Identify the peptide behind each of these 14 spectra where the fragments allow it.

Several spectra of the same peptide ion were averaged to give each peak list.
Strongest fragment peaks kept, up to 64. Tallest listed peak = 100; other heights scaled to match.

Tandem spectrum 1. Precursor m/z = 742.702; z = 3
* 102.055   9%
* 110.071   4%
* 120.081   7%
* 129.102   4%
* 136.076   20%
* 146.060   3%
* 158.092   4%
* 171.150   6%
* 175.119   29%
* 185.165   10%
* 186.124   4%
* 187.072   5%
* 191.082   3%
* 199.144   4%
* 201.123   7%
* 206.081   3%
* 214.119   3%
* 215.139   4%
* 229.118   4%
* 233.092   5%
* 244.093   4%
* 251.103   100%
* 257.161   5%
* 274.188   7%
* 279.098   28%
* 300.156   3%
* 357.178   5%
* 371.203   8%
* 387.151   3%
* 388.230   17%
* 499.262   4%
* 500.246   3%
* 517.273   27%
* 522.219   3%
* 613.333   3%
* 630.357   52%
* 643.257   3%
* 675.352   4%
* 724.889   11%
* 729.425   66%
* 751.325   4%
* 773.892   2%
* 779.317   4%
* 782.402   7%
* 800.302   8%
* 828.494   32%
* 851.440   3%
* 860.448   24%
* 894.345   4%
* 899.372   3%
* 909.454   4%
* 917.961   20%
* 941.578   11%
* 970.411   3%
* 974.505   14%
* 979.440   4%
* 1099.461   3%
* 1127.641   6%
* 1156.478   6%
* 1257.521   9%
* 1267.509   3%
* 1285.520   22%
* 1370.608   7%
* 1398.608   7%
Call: DYLDGVDVAEGELVVLENVR + a sodium ion in place of a proton (+21.982 Da) (site open) (99%)
Annotated peaks: a2 251.103; y6 729.425; y5 630.357; y7 828.494; y1 175.119; b2 279.098; y4 517.273; y16 2+ 860.448; b12 1285.520; y17 2+ 917.961; immonium Y 136.076; y3 388.230; y18 2+ 974.505; y8 941.578; y13 2+ 724.889; a12 1257.521; immonium E 102.055; y3-NH3 371.203; internal-LD-CO 201.123; y14 2+ 782.402; a13 1370.608; b13 1398.608; y2 274.188; b11 1156.478; y10 1127.641; internal-VV-CO 171.150; internal-GE 187.072; internal-LEN 357.178; y2-NH3 257.161; y4-H2O 499.262; y1-NH3 158.092; internal-NV-CO 186.124; internal-VV 199.144; internal-LD 229.118; internal-EN 244.093; y17-NH3 2+ 909.454; y12 2+ 675.352; b10 1099.461; internal-NV 214.119; y4-NH3 500.246; y5-NH3 613.333; y16-H2O 2+ 851.440; internal-DGVD 387.151; internal-GEL 300.156; b12-H2O 1267.509; y14-NH3 2+ 773.892

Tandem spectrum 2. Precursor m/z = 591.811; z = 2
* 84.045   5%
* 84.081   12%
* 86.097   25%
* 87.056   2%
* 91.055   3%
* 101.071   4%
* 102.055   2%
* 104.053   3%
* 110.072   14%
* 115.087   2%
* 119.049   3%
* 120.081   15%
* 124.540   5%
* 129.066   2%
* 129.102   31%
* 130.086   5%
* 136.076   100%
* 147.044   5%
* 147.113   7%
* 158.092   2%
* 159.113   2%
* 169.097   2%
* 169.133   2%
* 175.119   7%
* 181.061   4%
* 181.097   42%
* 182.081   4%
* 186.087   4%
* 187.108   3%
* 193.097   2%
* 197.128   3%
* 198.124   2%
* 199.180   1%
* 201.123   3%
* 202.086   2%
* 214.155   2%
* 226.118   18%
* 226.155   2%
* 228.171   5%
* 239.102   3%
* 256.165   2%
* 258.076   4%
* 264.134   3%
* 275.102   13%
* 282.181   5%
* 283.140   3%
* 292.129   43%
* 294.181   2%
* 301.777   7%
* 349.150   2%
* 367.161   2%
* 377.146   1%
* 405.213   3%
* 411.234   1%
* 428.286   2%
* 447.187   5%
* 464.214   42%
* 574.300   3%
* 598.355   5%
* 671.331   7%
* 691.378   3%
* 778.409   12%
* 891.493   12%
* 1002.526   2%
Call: YQISVKPQGY (99%)
Explained intensity: 63% | Order not fixed by the main ion series: Y1-Q2, V5-K6
Annotated peaks: immonium Y 136.076; b2 292.129; y4 464.214; immonium L/I 86.097; internal-PQ 226.118; b2-NH3 275.102; immonium K-NH3 84.081; y8 891.493; y7 778.409; internal-VK 228.171; immonium Q-NH3 84.045; y4-NH3 447.187; internal-QG 186.087; immonium Q 101.071; y1 182.081; a2 264.134; y6 691.378; internal-IS 201.123; internal-PQG 283.140; y2 239.102; internal-SV 187.108; b3 405.213; internal-SV-H2O 169.097; y9-NH3 1002.526; y3 367.161; internal-QG-CO 158.092; internal-SV-CO 159.113; internal-KP 226.155; internal-ISVK 428.286; internal-PQ-CO 198.124; y3-H2O 349.150; internal-KPQG 411.234

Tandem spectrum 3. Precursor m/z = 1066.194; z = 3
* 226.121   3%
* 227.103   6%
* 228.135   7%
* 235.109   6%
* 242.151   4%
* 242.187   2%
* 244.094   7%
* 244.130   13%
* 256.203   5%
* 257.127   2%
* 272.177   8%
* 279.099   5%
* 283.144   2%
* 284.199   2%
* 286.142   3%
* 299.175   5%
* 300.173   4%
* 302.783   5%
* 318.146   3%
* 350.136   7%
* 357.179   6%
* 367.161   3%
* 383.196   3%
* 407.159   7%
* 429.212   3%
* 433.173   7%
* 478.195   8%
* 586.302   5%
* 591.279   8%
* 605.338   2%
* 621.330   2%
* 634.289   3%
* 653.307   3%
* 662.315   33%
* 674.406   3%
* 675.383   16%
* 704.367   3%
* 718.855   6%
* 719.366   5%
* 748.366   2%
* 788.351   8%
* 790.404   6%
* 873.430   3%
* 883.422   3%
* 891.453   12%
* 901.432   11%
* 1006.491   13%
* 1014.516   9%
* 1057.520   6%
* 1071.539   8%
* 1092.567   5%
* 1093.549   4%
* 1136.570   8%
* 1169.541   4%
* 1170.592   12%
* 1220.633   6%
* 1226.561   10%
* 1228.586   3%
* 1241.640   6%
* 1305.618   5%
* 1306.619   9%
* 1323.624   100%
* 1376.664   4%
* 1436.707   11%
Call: WIETEEILGVAYDQIIPGYDTDATNTLR (99%)
Explained intensity: 76% | Order not fixed by the main ion series: W1-I2, T4-E6, Y12-I15, A23-R28
Annotated peaks: y12 1323.624; y12 2+ 662.315; y6 675.383; y9 1006.491; y8 891.453; b10 1170.592; y13 1436.707; b7 901.432; y11 1226.561; b8 1014.516; y12-NH3 1306.619; internal-AYDQ 478.195; b9 1071.539; b6 788.351; a2 272.177; internal-YDQ 407.159; internal-DQ 244.094; internal-PGYD 433.173; internal-AYD 350.136; internal-GVA 228.135; internal-DQI 357.179; internal-AY 235.109; y7 790.404; y13 2+ 718.855; b11 1241.640; y13 2+ isotope 719.366; internal-YD 279.099; y12-H2O 1305.618; b2 300.173; y10 1169.541; internal-QI 242.151; internal-PGY 318.146; b7-H2O 883.422; b3 429.212; y8-H2O 873.430; y12-H2O 2+ 653.307; internal-ILG 284.199

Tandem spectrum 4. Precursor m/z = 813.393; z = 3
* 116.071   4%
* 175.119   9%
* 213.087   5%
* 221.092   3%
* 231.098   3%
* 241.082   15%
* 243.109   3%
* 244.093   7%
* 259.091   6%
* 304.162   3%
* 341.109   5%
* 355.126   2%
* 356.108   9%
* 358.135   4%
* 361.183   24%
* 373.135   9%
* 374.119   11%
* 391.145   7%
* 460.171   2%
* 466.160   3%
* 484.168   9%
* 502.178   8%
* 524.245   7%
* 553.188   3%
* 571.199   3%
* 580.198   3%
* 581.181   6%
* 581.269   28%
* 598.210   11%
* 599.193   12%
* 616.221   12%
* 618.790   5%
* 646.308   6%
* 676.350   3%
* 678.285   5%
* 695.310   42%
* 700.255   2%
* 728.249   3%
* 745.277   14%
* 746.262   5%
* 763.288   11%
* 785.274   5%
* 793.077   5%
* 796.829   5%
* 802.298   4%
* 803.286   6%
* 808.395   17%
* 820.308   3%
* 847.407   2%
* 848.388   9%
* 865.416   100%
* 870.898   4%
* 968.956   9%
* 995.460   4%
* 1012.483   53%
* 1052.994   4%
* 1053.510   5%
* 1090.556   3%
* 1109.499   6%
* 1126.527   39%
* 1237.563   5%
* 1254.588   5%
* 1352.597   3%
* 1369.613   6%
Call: YGLPAPVGYAC[Carbamidomethyl]TTPREAEEAASK (60%); alternatively none of these (40%)
Annotated peaks: y18 2+ 968.956; y20 2+ isotope 1053.510; y19-H2O 2+ 995.460; y16 2+ 870.898; y20 2+ 1052.994; b2 221.092

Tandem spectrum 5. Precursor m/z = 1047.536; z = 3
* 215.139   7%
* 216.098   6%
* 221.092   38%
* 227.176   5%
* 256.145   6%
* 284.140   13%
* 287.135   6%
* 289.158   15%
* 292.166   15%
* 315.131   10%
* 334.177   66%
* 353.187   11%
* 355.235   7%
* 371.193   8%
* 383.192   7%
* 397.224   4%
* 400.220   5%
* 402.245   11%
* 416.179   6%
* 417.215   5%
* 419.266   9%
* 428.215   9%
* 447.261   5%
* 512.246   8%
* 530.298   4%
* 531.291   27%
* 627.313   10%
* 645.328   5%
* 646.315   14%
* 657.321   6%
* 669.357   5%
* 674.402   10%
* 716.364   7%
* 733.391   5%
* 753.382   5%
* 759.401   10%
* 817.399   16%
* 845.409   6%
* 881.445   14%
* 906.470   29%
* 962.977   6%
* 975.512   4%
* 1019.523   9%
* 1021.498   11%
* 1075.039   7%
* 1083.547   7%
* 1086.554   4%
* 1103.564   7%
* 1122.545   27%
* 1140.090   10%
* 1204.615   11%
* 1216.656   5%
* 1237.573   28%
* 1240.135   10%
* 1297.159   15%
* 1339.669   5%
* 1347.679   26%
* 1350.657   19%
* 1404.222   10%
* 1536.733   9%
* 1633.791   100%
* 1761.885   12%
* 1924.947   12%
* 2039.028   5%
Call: YGLLTNAELQIYKPWLDTDFIDELGGR (99%)
Explained intensity: 90% | Order not fixed by the main ion series: Y1-G2, L24-R27
Annotated peaks: y14 1633.791; b3 334.177; b2 221.092; y8 906.470; y11 1237.573; y5 531.291; y10 1122.545; y23 2+ 1347.679; y12 1350.657; y14 2+ 817.399; internal-YK 292.166; y22 2+ 1297.159; y6 646.315; y15 2+ 881.445; internal-PW 284.140; y16 1924.947; y15 1761.885; y4 402.245; y20 2+ 1204.615; internal-ELQ-H2O 353.187; y9 1021.498; y21 2+ 1240.135; y24 2+ 1404.222; y7 759.401; y19 2+ 1140.090; internal-NAE 315.131; y13 1536.733; y17 2+ 1019.523; a4 419.266; internal-NAEL 428.215; internal-PWLD 512.246; internal-ELQ 371.193; internal-LT 215.139; y18 2+ 1083.547; internal-LQI 355.235; y18-NH3 2+ 1075.039; b7-NH3 716.364; y16 2+ 962.977; internal-PW-CO 256.145; internal-TNA 287.135; internal-TNAE 416.179; b8-NH3 845.409; internal-TN 216.098; internal-LTNA 400.220; b11 1216.656; b7 733.391; b6-NH3 645.328; internal-LL 227.176; b4 447.261; b10-NH3 1086.554; b5-H2O 530.298; internal-PWL 397.224; b9 975.512

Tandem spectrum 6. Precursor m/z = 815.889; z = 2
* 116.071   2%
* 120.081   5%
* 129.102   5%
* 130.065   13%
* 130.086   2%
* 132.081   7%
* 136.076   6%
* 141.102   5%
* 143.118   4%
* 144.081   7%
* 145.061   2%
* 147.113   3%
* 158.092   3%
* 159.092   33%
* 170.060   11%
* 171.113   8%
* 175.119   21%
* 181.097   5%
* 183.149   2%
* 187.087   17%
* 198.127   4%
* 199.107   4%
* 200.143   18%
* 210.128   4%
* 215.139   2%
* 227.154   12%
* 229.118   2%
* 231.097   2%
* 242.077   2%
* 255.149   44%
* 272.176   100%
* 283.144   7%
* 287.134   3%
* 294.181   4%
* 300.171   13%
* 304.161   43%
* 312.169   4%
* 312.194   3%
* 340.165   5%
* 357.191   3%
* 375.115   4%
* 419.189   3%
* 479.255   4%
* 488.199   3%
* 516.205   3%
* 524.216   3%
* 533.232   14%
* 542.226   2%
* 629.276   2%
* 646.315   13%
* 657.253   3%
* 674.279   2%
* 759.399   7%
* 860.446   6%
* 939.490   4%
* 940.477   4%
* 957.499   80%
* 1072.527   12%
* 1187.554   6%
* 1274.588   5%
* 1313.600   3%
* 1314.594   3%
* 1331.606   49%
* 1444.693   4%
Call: WIGSDDPTLINDER (99%)
Explained intensity: 70% | Order not fixed by the main ion series: none
Annotated peaks: a2 272.176; y8 957.499; y12 1331.606; y2 304.161; immonium W 159.092; y1 175.119; y4 533.232; b2 300.171; y5 646.315; y9 1072.527; internal-IG 171.113; y6 759.399; y10 1187.554; y7 860.446; y11 1274.588; internal-PT-H2O 181.097; y8-NH3 940.477; y13 1444.693; y8 2+ 479.255; internal-PTL-H2O 294.181; internal-PT 199.107; internal-GSDD 375.115; y8-H2O 939.490; internal-IG-CO 143.118; b3 357.191; y4-NH3 516.205; y3 419.189; y1-NH3 158.092; internal-PTL 312.194; y12-H2O isotope 1314.594; y12-H2O 1313.600; y2-NH3 287.134; internal-GS 145.061; b6 674.279; internal-TL 215.139

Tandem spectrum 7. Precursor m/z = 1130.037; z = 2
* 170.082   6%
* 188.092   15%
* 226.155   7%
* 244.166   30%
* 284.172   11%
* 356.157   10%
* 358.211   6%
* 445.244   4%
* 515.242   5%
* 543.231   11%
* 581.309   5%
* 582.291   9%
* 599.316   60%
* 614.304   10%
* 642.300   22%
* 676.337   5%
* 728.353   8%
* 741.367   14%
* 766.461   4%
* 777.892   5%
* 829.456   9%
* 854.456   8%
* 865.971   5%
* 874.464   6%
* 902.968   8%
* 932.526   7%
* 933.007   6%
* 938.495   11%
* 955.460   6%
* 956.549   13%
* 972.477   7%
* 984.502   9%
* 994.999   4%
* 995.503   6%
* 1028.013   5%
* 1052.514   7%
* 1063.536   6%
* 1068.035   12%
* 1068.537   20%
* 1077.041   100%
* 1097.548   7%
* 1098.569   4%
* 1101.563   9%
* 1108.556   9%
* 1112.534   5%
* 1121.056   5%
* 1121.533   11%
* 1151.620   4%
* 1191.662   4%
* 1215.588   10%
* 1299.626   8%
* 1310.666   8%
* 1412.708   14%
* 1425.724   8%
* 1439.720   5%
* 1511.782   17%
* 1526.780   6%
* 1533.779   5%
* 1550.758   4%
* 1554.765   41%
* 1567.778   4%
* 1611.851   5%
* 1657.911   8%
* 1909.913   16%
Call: WEYNVQEGKEDDVGNIVHK (90%)
Explained intensity: 8% | Order not fixed by the main ion series: W1-E2, Y3-V5, G8-D12, V13-V17, H18-K19
Annotated peaks: y2 284.172; p-NH3 2+ 1121.533; y12 1310.666; y17 2+ 972.477; y13 1439.720; y7 766.461; y14 1567.778; y14-NH3 1550.758

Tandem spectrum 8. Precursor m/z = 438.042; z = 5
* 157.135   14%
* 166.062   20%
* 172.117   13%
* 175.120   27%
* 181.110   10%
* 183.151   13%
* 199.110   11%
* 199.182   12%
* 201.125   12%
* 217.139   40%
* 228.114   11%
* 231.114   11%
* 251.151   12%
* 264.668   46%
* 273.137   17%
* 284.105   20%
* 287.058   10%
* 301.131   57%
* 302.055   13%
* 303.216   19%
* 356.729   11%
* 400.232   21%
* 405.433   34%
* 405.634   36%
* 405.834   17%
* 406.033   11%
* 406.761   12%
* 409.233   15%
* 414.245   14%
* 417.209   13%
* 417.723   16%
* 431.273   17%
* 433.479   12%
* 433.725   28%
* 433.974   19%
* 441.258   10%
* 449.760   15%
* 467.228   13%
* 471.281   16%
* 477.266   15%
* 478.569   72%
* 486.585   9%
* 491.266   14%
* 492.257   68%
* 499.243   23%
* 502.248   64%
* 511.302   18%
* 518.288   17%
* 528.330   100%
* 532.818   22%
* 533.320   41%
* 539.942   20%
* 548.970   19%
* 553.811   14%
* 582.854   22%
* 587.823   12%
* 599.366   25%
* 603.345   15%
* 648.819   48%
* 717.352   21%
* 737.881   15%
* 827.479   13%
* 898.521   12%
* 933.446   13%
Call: YHIKPENVVAHADIAPQRK (99%)
Explained intensity: 44% | Order not fixed by the main ion series: I3-K4, P5-V8, R18-K19
Annotated peaks: y4 528.330; b13 3+ 492.257; b2 301.131; y4 2+ 264.668; y18 5+ isotope 405.634; y18 5+ 405.433; y5 599.366; y2 303.216; y15 3+ 548.970; y4-NH3 511.302; a2 273.137; y9 2+ 518.288; y3 431.273; y18 5+ 2nd isotope 405.834; y11 2+ 603.345; y8 2+ 449.760; b13 2+ 737.881; b8 2+ 491.266; y10 2+ 553.811; y7 2+ 414.245; y7 827.479; y8 898.521; y18 5+ 3rd isotope 406.033; y6 2+ 356.729

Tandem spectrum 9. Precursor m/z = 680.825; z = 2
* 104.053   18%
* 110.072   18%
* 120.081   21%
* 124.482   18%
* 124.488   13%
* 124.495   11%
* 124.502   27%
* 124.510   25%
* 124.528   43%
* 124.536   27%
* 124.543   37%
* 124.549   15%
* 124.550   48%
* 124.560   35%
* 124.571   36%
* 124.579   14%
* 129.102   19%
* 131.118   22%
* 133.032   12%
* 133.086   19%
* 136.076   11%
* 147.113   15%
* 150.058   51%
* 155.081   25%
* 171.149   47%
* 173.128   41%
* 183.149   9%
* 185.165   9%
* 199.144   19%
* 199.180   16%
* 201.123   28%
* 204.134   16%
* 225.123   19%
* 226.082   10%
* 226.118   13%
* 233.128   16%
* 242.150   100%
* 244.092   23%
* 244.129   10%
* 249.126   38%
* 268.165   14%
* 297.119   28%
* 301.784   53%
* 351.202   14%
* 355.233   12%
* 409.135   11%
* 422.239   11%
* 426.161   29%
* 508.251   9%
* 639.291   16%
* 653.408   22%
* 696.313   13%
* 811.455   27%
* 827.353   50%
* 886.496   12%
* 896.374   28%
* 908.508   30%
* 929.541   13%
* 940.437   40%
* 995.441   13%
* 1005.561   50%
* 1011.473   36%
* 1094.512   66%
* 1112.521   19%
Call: VVGDHMGMLATVM (99%)
Explained intensity: 27% | Order not fixed by the main ion series: G3-H5
Annotated peaks: b11-H2O 1094.512; y1 150.058; b8 827.353; a2 171.149; b9 940.437; y2 249.126; b10 1011.473; b2 199.144; b11 1112.521; immonium H 110.072; immonium M 104.053; b6 639.291; b7 696.313; b5 508.251

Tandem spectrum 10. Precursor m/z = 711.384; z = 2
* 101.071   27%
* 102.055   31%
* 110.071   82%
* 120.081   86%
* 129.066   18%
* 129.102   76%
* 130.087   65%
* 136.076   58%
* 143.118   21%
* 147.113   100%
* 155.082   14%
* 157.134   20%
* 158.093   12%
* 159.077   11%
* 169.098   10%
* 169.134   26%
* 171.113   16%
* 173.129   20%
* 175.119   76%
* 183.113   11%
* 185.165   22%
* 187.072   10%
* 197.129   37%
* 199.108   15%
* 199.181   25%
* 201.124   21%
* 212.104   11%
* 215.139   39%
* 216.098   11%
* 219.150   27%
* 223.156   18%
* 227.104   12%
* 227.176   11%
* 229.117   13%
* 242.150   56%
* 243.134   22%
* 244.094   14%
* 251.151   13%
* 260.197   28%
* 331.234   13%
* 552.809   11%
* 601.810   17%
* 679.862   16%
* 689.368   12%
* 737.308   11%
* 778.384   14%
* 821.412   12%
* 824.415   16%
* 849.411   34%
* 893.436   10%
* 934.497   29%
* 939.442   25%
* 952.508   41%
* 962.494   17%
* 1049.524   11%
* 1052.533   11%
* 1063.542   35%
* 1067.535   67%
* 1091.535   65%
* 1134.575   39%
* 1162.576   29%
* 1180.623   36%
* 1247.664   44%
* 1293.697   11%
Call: GALIDSQAAIEALK and a sodium ion in place of a proton (+21.982 Da), position not fixed by the fragments (99%)
Annotated peaks: y1 147.113; y1-H2O 129.102; y10 1067.535; b11 1091.535; y1-NH3 130.087; b3 242.150; a12 1134.575; y11 1180.623; a11 1063.542; b9 849.411; immonium E 102.055; a10 934.497; b12 1162.576; y2 260.197; a2 101.071; b2 129.066; b10 962.494; y3 331.234; a9 821.412; y12 1293.697; y10-H2O 1049.524

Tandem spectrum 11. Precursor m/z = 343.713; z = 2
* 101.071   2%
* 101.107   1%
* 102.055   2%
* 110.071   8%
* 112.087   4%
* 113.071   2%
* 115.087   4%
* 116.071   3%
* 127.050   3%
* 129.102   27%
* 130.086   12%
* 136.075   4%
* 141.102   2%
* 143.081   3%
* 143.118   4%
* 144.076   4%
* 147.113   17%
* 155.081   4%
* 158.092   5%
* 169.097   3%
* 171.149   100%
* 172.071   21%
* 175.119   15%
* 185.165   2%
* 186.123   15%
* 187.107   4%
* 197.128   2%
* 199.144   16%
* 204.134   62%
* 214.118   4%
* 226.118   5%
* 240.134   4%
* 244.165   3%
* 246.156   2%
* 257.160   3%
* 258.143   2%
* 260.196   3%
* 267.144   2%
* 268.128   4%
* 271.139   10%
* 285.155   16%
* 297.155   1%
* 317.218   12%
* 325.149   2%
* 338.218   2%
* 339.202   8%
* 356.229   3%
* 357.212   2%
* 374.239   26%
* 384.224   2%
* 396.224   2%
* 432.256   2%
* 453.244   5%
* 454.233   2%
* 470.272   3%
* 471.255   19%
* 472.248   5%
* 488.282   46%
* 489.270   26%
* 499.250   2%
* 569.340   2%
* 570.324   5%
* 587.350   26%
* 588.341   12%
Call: VVNGLGK (99%)
Explained intensity: 72% | Order not fixed by the main ion series: none
Annotated peaks: a2 171.149; y2 204.134; y5 488.282; y1-H2O 129.102; y4 374.239; y6 587.350; internal-NG 172.071; y5-NH3 471.255; y1 147.113; b2 199.144; internal-NGL 285.155; y2-H2O 186.123; y3 317.218; y1-NH3 130.086; internal-VNG 271.139; y6-NH3 570.324; y2-NH3 187.107; internal-VN 214.118; internal-NG-CO 144.076; y4-H2O 356.229; internal-VNGL 384.224; y4-NH3 357.212; immonium K 101.107

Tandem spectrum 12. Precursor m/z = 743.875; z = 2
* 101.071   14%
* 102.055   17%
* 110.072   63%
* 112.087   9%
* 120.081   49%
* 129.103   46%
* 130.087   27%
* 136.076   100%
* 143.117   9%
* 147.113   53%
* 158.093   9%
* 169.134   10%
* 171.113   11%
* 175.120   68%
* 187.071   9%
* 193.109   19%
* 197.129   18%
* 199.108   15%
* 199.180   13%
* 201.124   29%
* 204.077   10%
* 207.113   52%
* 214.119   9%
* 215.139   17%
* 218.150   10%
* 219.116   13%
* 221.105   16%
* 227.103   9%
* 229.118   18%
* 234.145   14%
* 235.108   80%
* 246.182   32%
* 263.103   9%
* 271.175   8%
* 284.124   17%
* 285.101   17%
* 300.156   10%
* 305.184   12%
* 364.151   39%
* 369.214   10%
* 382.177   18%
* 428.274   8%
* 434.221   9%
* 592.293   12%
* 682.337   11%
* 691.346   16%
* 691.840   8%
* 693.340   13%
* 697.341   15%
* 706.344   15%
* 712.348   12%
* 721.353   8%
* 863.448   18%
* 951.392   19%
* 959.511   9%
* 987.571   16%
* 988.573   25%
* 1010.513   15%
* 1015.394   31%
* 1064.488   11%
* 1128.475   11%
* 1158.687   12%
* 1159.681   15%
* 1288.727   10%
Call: YAEIFGLTSAEASK (99%)
Explained intensity: 42% | Order not fixed by the main ion series: Y1-A2, G6-L7, S9-A10
Annotated peaks: immonium Y 136.076; b2 235.108; y1 147.113; a2 207.113; immonium F 120.081; y1-H2O 129.103; b3 364.151; y1-NH3 130.087; y9 863.448; immonium E 102.055; y10 1010.513; y2 234.145; y7 693.340; y6 592.293; y3 305.184; y4 434.221

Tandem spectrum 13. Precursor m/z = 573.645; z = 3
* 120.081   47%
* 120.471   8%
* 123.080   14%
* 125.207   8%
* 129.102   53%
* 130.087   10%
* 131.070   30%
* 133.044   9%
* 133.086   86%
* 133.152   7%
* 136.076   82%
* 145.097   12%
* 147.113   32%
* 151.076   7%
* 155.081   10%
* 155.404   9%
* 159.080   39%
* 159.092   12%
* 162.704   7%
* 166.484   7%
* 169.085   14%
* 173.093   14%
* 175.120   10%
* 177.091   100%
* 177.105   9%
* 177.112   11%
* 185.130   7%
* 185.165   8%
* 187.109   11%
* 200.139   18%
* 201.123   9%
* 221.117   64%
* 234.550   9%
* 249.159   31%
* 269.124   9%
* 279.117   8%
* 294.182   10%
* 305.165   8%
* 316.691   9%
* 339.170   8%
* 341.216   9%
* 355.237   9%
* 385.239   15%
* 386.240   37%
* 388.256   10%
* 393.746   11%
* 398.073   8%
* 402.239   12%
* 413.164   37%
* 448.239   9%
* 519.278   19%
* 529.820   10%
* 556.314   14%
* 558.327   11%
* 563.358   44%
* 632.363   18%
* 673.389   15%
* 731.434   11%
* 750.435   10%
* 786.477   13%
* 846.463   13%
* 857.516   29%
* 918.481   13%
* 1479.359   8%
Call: YLSVIPAEDVIAATEK (90%)
Explained intensity: 29% | Order not fixed by the main ion series: Y1-P6, A7-E8, A13-E15
Annotated peaks: immonium Y 136.076; y1-H2O 129.102; internal-PAED 413.164; y1 147.113; a2 249.159; y5 519.278; y6 632.363; b6 673.389; y8 846.463; b5-H2O 558.327; y7 731.434; y1-NH3 130.087; y6 2+ 316.691; y4 448.239; internal-VIAA 355.237

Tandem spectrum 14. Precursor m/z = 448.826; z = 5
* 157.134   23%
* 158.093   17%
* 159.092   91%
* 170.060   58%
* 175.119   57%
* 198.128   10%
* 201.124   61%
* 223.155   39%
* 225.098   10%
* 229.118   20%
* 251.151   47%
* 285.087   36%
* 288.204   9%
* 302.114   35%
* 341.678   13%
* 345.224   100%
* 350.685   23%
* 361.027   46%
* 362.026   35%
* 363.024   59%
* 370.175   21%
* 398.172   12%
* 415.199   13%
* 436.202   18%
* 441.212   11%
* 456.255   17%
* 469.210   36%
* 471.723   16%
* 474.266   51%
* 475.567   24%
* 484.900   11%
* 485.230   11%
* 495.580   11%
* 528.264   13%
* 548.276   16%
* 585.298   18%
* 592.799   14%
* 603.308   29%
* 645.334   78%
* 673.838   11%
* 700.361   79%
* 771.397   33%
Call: WDLAIASHGIHMHAPEEGLR (99%)
Explained intensity: 64% | Order not fixed by the main ion series: W1-D2, A4-H8, I10-H13
Annotated peaks: y3 345.224; immonium W 159.092; y6 700.361; y11 2+ 645.334; internal-DL-CO 201.124; y1 175.119; y4 474.266; internal-IH 251.151; internal-IH-CO 223.155; b2 302.114; y7 771.397; y5 603.308; y6 2+ 350.685; internal-DL 229.118; y5-H2O 585.298; y4-H2O 456.255; y1-NH3 158.093; y6-H2O 2+ 341.678; b3 415.199; y12 2+ 673.838; internal-SH 225.098; y2 288.204

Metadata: The sample is from Escherichia coli. Note that fragmentation was by HCD.